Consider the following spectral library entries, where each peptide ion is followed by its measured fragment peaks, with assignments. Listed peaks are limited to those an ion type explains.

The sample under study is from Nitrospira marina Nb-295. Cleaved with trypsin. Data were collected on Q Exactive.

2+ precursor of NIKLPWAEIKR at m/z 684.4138
175.119 264 y1
200.139 457 a2
228.134 218 b2
242.185 40 internal-IK
256.143 25 internal-PW-CO
284.139 40 internal-PW
339.202 42 b3-NH3
356.227 43 b3
450.257 117 y7++
451.302 102 b4-H2O
452.289 52 b4-NH3
469.312 301 b4
484.221 47 internal-PWAE
616.383 32 y5
802.452 43 y6
899.507 999 y7
1012.595 276 y8
1140.678 158 y9
Match probability: 0.99